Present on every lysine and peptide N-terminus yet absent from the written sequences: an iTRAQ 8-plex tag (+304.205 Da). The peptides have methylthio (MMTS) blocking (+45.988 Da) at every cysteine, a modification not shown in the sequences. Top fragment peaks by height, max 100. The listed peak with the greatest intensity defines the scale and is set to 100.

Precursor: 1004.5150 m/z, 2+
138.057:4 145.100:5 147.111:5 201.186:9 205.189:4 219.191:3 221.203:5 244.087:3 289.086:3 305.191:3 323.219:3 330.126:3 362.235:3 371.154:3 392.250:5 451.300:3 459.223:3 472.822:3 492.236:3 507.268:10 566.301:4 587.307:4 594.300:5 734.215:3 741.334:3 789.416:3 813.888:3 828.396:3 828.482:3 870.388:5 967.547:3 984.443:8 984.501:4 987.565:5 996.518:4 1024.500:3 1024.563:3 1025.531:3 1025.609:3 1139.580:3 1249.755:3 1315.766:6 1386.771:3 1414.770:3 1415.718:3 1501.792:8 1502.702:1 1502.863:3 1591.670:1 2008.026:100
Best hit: SDSFENPVLQQHFR (90%)
Formula: C82[13C]7H134N25[15N]O27
Calculated monoisotopic mass: 2007.0117 Da
Share of listed intensity explained: 14%
Protein's organism: Homo sapiens
Measured neutral mass: 2007.015 Da
Residues the ladder does not order: F4-N6, P7-Q10, Q11-R14
Marked peaks:
b1: 392.250
b2: 507.268
a3: 566.301
y4: 587.307
b3: 594.300
b6: 984.443
y8: 1024.563

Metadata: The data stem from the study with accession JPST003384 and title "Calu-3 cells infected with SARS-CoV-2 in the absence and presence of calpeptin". Species: Homo sapiens. The sample: strain: Calu-3; material: cells. Digestion of the proteins employed trypsin. Instrument of acquisition: TripleTOF 5600.